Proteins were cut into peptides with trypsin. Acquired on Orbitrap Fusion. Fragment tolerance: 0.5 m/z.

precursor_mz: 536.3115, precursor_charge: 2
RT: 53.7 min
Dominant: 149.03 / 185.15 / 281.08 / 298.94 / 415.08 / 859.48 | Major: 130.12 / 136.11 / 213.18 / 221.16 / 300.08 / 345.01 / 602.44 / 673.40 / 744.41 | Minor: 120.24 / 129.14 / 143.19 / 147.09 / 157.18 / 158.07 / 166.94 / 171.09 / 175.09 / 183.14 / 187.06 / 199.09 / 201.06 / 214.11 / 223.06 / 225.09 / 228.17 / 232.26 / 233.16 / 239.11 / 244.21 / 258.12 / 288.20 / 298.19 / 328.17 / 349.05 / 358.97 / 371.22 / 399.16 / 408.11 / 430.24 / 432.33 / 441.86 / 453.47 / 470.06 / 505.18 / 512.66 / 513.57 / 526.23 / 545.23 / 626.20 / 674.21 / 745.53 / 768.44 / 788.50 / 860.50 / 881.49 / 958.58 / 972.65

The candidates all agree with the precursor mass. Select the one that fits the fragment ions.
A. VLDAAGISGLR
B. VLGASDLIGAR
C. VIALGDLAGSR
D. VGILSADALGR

Final answer: A, VLDAAGISGLR. The b and y ions that match come to 15 for A, 5 for B, 6 for C and 7 for D.

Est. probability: 0.99
Assignments: y1 +R at 175.09 | y2 +L at 288.20 | y4 +SG at 432.33 | y5 +I at 545.23 | y6 +G at 602.44 | y7 +A at 673.40 | y8 +A at 744.41 | y9 +D at 859.48 | y9++ at 430.24 | y10 +L at 972.65 | b2 +VL at 213.18 | b3 +D at 328.17 | b4 +A at 399.16 | y1-H2O at 157.18 | a2 at 185.15 | a4 at 371.22 | y7 13C at 674.21 | y8 13C at 745.53 | y9 13C at 860.50